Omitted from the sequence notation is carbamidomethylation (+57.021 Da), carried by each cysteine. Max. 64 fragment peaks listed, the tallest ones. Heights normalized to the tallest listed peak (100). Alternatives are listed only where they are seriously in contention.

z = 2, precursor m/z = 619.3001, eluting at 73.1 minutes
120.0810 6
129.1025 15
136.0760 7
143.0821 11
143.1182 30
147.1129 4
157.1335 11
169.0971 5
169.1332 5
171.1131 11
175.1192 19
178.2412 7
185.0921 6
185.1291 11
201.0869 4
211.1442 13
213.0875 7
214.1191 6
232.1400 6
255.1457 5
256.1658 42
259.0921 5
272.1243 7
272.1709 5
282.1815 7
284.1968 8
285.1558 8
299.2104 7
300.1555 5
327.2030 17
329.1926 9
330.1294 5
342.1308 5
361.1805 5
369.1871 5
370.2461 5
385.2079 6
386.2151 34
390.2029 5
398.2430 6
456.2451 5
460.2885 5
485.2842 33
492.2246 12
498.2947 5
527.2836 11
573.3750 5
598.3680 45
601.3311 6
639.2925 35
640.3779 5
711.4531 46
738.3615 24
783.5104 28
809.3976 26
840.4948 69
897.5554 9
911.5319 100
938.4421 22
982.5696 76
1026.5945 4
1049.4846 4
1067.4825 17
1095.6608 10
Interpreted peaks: imm. F at 120.0810, a2 at 143.1182, b2 at 171.1131, y1 at 175.1192, b3 at 300.1555, int EEA at 330.1294, y3 at 361.1805, y4 at 492.2246, y5 at 639.2925, y6 at 738.3615, y7 at 809.3976, y8 at 938.4421, y9 at 1067.4825
Putative peptide: GIEEAVFMADR - 0.99
Mods: none; Chemical formula: C53H84N14O18S; Calculated monoisotopic mass: 1236.5809 Da; Intensity explained: 22%; Backbone bonds with an ion: 8 of 10; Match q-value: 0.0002; Observed mass: 1236.586 Da; Specificity: one end was not made by the enzyme

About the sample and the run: Source species: Moorella thermoacetica ATCC 39073. Protease: trypsin. The peptide ions were fragmented by HCD; the mass spectrometer was Orbitrap Fusion Lumos.